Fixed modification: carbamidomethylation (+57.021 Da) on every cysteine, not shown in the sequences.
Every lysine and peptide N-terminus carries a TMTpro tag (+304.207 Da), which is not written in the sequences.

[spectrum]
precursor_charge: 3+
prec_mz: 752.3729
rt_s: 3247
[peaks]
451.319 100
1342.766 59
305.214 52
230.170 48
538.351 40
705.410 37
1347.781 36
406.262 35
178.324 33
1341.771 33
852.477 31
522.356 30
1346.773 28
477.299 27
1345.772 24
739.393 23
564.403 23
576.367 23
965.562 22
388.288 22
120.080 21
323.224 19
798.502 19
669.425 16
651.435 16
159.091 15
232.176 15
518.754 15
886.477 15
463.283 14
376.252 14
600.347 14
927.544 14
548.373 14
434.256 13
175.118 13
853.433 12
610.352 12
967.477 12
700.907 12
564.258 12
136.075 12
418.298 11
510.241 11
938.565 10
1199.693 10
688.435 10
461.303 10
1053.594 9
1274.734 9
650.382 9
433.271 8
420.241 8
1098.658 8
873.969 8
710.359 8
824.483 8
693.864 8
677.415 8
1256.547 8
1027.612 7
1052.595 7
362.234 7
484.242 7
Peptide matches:
#1 ASFENNCEIGCFAK (secure, 99%)
Formula: C85[13C]14H153N21[15N]4O30S2 | Calculated mass: 2254.1008 Da | Share of listed intensity explained: 27% | Bond coverage: 11 of 13 | Species: Homo sapiens | Measured neutral mass: 2254.097 Da
Explained peaks: 451.319 -> y1 | 522.356 -> y2 | 669.425 -> y3 | 886.477 -> y5 | 376.252 -> b1 | 463.283 -> b2 | 610.352 -> b3 | 739.393 -> b4 | 853.433 -> b5 | 967.477 -> b6 | 1256.547 -> b8 | 120.080 -> imm F | 305.214 -> cleaved tag

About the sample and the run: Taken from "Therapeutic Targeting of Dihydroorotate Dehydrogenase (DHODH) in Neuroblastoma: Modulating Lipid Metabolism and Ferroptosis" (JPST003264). Sampled organism(s): Homo sapiens. The study tests whether the multi-kinase inhibitor Regorafenib acts through DHODH inhibition in neuroblastoma. Proteomes of SK-N-BE(2)C cells treated with Regorafenib or DMSO were compared with DHODH shRNA knockdown and LacZ control cells, three biological replicates each. All samples were multiplexed in one TMTpro 18-plex set and fractionated. Recorded for this sample: strain: SK-N-BE(2)C; material: cells; medium: DMEM with 10% fetal bovine serum; mixed conditions: Regorafenib vs DMSO vehicle, DHODH shRNA knockdown vs LacZ control; fraction: fraction 7. Proteins were cut into peptides with trypsin. Precursors were fragmented using HCD; instrument: Orbitrap Fusion Lumos.